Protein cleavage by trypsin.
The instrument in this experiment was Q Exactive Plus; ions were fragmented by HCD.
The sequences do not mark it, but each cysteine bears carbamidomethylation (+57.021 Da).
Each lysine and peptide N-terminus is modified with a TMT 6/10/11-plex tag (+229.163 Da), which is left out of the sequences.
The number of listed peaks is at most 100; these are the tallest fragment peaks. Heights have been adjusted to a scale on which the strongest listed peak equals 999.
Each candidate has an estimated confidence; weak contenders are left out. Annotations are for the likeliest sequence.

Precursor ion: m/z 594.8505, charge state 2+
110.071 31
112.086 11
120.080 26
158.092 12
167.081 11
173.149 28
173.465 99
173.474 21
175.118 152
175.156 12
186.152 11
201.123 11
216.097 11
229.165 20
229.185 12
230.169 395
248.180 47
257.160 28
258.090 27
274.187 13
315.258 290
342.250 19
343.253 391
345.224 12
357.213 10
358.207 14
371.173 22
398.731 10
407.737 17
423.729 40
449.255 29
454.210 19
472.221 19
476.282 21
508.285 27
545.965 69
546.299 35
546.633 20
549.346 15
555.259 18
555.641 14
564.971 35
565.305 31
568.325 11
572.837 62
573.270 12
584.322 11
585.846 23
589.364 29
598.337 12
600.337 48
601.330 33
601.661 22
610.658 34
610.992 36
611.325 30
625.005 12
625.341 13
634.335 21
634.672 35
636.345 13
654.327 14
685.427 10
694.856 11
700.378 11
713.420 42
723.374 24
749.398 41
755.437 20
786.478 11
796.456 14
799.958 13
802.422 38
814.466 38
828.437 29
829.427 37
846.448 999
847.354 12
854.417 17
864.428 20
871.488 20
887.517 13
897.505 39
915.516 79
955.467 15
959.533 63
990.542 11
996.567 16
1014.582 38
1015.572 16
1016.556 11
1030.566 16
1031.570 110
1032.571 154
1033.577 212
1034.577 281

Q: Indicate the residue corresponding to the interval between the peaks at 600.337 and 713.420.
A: The separation is 113.083, consistent with leucine or isoleucine (L/I) at residue mass 113.084.

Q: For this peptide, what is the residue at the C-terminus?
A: The residue is arginine (R).

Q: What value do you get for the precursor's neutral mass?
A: 1187.686 Da = 2 × (m/z − 1.00728).

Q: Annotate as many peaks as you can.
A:
- y1, 175.118
- y2, 274.187
- y4, 476.282
- y5, 589.364
- y6, 749.398
- y7, 846.448
- y7++, 423.729
- b1, 343.253
- b3, 600.337
- b4, 713.420
- b5, 814.466
- b6, 915.516
- b7, 1014.582
- y1-NH3, 158.092
- y2-NH3, 257.160
- y3-NH3, 358.207
- y7-H2O, 828.437
- y7-NH3, 829.427
- b5-H2O, 796.456
- b6-H2O, 897.505
- b7-H2O, 996.567
- a1, 315.258
- a4, 685.427
- a6, 887.517
- precursor-H2O++, 585.846
- TV internal, 201.123
- PC internal, 258.090
- PCL internal, 371.173
- PCLT internal, 472.221
- PCLTT internal, 573.270
- immonium R-NH3, 112.086
- cleaved tag, 230.169

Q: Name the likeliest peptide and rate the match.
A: IPCLTTVR
P(correct): 99%
Runners-up: none close